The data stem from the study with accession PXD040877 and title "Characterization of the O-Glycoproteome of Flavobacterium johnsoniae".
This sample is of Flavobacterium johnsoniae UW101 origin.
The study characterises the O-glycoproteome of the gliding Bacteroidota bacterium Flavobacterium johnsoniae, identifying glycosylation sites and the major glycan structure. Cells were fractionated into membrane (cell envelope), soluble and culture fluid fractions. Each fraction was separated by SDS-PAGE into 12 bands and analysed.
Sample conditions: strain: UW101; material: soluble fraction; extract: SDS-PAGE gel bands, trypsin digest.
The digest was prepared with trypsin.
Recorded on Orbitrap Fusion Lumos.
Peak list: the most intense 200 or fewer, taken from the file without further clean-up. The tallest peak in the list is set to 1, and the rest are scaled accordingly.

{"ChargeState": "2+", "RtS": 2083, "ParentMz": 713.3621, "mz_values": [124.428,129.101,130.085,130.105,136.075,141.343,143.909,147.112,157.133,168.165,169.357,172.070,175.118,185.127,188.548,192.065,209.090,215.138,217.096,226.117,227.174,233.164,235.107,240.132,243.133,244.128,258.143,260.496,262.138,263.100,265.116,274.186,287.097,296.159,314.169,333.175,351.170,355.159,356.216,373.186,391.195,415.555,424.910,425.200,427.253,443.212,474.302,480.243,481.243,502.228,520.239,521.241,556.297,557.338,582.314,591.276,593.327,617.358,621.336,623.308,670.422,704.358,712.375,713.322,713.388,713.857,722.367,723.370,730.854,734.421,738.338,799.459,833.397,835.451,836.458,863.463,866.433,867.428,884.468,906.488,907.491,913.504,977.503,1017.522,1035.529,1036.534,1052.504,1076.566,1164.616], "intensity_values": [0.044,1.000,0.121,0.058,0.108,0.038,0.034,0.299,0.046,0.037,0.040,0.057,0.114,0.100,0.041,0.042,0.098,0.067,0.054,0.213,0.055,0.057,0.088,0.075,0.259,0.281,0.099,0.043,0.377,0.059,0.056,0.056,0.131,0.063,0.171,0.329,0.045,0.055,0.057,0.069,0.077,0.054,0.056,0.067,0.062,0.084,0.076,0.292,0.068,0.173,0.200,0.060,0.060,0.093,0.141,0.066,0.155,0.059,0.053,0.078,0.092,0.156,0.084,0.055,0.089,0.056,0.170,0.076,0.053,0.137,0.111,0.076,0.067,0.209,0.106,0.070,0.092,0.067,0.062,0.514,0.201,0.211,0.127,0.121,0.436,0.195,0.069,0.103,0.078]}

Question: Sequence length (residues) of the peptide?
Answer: 12 amino acid residues.

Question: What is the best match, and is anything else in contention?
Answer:
1. FDKEALELFADK	0.99

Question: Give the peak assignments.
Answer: 129.101: y(1)-H2O, 130.085: y(1)-NH3, 130.105: y(1)-H2O isotope, 147.112: y(1), 157.133: internal AL-CO, 185.127: internal AL, 215.138: internal LE-CO, 235.107: a(2), 240.132: internal KE-H2O, 243.133: internal LE, 244.128: y(2)-H2O, 258.143: internal KE, 262.138: y(2), 263.100: b(2), 296.159: internal EAL-H2O, 314.169: internal EAL, 333.175: y(3), 356.216: internal LEL, 373.186: b(3)-H2O, 391.195: b(3), 427.253: internal ALEL, 443.212: internal EALE, 480.243: y(4), 481.243: y(4) isotope, 502.228: b(4)-H2O, 520.239: b(4), 521.241: b(4) isotope, 582.314: y(10)++, 591.276: b(5), 593.327: y(5), 704.358: b(6), 722.367: y(6), 723.370: y(6) isotope, 833.397: b(7), 835.451: y(7), 836.458: y(7) isotope, 906.488: y(8), 907.491: y(8) isotope, 1017.522: y(9)-H2O, 1035.529: y(9), 1036.534: y(9) isotope